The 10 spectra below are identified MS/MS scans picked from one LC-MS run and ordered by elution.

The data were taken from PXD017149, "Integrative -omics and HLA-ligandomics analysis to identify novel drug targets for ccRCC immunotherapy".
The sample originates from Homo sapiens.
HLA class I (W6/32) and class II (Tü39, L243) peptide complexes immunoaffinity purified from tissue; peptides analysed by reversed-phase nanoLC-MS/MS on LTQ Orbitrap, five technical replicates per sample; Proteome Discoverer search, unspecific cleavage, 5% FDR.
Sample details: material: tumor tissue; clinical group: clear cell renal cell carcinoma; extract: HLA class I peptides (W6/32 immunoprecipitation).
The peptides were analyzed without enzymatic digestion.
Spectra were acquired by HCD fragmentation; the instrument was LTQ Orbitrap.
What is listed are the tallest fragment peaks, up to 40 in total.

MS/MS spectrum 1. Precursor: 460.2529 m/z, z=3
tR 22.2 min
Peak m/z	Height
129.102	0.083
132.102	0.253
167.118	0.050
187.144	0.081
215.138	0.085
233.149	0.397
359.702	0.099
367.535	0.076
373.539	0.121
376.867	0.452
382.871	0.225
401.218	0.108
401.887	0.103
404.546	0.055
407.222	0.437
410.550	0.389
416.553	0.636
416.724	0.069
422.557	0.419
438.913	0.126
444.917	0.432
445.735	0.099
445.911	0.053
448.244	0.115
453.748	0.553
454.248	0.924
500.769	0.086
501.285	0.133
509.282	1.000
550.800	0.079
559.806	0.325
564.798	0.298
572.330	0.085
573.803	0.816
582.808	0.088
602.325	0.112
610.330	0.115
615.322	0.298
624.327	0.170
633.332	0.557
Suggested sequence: RRYLENGKETL (confidence 99%)
Assigned peaks: 132.102 [y1], 233.149 [y2], 359.702 [b5++], 416.724 [b6++], 509.282 [b8++], 573.803 [b9++], 624.327 [b10++], 215.138 [y2-H2O], 572.330 [b4-NH3], 500.769 [b8-NH3++], 564.798 [b9-H2O++], 615.322 [b10-H2O++], 454.248 [parent-H2O+++]

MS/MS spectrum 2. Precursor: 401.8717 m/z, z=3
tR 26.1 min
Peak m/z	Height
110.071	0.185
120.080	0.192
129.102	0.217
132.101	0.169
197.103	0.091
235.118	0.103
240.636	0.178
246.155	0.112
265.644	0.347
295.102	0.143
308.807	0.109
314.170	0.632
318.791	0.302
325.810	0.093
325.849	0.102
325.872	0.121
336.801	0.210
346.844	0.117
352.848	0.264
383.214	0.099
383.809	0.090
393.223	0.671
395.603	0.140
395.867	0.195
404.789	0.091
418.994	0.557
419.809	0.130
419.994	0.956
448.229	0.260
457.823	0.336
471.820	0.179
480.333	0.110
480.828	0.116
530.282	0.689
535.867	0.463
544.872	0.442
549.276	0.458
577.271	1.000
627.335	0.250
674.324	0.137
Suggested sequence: GRFSEPHARF (confidence 90%)
Assigned peaks: 393.223 [y3], 530.282 [y4], 265.644 [y4++], 627.335 [y5], 314.170 [y5++], 448.229 [b4], 577.271 [b5], 674.324 [b6], 197.103 [b2-NH3], 549.276 [a5], 395.867 [parent-H2O+++], 235.118 [internal PH], 110.071 [H immonium], 120.080 [F immonium]

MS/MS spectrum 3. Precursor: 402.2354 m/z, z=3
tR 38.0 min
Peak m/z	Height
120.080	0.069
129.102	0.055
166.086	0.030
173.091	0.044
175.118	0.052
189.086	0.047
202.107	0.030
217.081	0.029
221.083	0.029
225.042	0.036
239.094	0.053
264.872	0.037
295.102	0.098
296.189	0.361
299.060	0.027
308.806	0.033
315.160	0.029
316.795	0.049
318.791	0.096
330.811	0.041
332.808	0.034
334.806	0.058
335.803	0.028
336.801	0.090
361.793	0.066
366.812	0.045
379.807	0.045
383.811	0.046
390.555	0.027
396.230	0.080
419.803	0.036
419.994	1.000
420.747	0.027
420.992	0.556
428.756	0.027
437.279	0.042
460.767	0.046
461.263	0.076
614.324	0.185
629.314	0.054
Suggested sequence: QRLTDIFRR (confidence 90%)
Assigned peaks: 175.118 [y1], 296.189 [y4++], 460.767 [y7++], 614.324 [b5], 461.263 [y3-NH3], 396.230 [parent-H2O+++], 120.080 [F immonium]

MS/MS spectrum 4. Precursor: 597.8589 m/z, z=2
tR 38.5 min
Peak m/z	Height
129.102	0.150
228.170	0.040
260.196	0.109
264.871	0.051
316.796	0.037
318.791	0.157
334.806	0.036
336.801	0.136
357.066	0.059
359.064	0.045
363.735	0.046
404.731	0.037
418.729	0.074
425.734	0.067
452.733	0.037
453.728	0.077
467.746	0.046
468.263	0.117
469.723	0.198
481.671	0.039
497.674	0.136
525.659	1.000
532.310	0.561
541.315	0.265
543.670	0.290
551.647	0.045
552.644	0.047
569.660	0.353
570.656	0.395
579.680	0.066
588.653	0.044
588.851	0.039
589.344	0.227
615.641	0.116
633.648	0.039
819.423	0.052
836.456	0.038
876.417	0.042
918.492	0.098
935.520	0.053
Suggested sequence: RRFNYVVKL (confidence 90%)
Assigned peaks: 260.196 [y2], 836.456 [b6], 418.729 [b6++], 935.520 [b7], 468.263 [b7++], 532.310 [b8++], 819.423 [b6-NH3], 918.492 [b7-NH3], 588.851 [parent-H2O++], 589.344 [parent-NH3++]

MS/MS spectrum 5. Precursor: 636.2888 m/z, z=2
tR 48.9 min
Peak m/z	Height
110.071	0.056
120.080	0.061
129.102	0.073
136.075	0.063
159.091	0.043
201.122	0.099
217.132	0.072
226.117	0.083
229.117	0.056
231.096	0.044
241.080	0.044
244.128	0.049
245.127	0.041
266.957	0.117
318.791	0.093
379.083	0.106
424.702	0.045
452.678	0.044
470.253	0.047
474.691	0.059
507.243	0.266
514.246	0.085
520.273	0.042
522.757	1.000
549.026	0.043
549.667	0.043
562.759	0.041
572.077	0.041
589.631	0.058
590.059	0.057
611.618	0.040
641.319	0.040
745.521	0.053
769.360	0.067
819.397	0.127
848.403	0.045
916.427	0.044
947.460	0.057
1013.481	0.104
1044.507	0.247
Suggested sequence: EEPFELSHHF (confidence 90%)
Assigned peaks: 769.360 [y6], 916.427 [y7], 1013.481 [y8], 507.243 [y8++], 562.759 [y9-H2O++], 241.080 [b2-H2O], 231.096 [a2], 110.071 [H immonium], 120.080 [F immonium]

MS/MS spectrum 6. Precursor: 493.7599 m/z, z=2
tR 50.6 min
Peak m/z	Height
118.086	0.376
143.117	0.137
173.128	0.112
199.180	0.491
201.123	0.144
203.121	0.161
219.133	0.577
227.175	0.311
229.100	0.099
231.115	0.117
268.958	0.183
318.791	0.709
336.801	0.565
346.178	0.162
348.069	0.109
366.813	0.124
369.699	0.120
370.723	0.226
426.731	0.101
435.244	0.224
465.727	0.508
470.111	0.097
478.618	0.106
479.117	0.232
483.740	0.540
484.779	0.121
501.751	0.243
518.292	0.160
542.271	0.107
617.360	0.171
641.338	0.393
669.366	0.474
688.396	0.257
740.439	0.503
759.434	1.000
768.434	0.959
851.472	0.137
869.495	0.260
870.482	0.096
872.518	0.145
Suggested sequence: AIYHGVPMV (confidence 90%)
Assigned peaks: 118.086 [y1], 346.178 [y3], 542.271 [b5], 641.338 [b6], 369.699 [b7++], 231.115 [y2-H2O]

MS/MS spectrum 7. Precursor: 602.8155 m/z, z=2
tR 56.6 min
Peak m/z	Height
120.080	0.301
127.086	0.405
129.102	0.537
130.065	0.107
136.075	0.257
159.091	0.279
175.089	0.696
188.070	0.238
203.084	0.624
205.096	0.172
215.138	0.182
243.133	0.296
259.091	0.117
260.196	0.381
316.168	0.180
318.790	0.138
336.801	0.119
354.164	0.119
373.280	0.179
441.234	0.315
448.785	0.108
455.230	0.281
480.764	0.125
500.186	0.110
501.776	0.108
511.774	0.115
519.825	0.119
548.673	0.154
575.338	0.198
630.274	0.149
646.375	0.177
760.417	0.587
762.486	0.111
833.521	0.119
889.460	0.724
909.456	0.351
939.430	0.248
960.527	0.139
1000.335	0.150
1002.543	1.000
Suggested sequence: AMLENASDIKL (confidence 99%)
Assigned peaks: 260.196 [y2], 373.280 [y3], 575.338 [y5], 646.375 [y6], 760.417 [y7], 889.460 [y8], 1002.543 [y9], 501.776 [y9++], 203.084 [b2], 316.168 [b3], 175.089 [a2], 215.138 [internal LE-CO], 243.133 [internal LE]

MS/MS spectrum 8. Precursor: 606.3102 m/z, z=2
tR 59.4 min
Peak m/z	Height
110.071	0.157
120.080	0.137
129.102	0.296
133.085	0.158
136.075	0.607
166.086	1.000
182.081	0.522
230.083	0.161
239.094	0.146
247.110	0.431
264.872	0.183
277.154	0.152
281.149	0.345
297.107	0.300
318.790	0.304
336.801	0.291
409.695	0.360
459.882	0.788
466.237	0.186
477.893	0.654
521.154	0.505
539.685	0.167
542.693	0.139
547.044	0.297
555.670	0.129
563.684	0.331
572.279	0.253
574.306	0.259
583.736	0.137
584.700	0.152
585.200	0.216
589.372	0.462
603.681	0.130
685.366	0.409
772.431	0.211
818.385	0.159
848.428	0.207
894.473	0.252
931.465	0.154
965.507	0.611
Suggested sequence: VM[Oxidation]ASLYHIYV (confidence 90%)
Assigned peaks: 281.149 [y2], 894.473 [y7], 965.507 [y8], 247.110 [b2], 818.385 [b7], 409.695 [b7++], 931.465 [b8], 466.237 [b8++], 574.306 [parent-CH4SO++], 110.071 [H immonium], 136.075 [Y immonium]

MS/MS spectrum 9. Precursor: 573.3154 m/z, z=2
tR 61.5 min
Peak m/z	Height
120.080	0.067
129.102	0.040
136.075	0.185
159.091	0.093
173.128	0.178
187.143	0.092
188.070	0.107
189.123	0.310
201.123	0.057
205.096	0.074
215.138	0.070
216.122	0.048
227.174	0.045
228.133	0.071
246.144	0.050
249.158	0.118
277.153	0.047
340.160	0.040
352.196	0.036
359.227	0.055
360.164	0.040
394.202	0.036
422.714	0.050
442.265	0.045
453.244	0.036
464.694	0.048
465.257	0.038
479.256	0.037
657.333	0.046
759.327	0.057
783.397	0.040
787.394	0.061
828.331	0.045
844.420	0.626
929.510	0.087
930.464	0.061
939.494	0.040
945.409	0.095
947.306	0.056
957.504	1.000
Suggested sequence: KLMDEVAGIVA (confidence 90%)
Assigned peaks: 189.123 [y2], 359.227 [y4], 787.394 [b7], 394.202 [b7++], 844.420 [b8], 422.714 [b8++], 957.504 [b9], 479.256 [b9++], 939.494 [b9-H2O], 929.510 [a9], 228.133 [internal VAG]

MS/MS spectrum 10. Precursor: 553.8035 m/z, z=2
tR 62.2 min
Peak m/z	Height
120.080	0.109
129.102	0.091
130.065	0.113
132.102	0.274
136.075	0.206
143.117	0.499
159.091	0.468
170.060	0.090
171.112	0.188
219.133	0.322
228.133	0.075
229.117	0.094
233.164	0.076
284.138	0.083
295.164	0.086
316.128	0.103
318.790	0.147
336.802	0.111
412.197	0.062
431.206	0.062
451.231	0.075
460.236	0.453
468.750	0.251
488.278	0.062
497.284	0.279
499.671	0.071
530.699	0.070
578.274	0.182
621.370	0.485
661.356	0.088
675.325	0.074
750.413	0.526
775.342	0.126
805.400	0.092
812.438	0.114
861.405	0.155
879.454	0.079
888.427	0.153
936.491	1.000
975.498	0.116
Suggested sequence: AVWEGRIYI (confidence 99%)
Assigned peaks: 132.102 [y1], 295.164 [y2], 621.370 [y5], 750.413 [y6], 936.491 [y7], 468.750 [y7++], 171.112 [b2], 812.438 [b7], 975.498 [b8], 460.236 [y7-NH3++], 143.117 [a2], 316.128 [internal WE], 136.075 [Y immonium], 159.091 [W immonium]